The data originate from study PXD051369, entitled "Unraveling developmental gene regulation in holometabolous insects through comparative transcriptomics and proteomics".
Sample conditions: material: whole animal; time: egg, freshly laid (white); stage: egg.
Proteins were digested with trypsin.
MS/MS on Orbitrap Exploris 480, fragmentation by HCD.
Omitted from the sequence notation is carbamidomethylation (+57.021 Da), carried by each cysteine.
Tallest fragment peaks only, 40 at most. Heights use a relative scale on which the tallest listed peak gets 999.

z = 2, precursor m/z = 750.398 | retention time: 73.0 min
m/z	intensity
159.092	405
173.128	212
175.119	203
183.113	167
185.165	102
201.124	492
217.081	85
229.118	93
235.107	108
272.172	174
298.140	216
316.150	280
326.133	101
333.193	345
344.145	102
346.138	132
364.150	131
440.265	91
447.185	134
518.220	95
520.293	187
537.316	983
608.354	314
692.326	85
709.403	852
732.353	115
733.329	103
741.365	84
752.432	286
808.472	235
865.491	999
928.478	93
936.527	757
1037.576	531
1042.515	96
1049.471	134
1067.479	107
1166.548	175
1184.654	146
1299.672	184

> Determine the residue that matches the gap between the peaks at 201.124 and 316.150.
Observed 115.026, residue mass 115.027, matched to aspartate (D).

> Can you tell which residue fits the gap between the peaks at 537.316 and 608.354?
The difference is 71.038, which corresponds to alanine (A), residue mass 71.037.

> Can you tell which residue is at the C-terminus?
R (arginine).

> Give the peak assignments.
{"a2": 173.128, "y1": 175.119, "b2-H2O": 183.113, "b2": 201.124, "internal TD": 217.081, "y2": 272.172, "b3-H2O": 298.140, "b3": 316.150, "internal TDF-H2O": 346.138, "internal TDF": 364.150, "y4": 440.265, "y5-NH3": 520.293, "y5": 537.316, "y6": 608.354, "b7": 692.326, "y7": 709.403, "y8": 808.472, "y9": 865.491, "y10": 936.527, "y11": 1037.576, "b11-H2O": 1042.515, "y12": 1184.654, "y13": 1299.672}

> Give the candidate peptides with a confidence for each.
VTDFTAGVTAPPAPR (prob. 99%)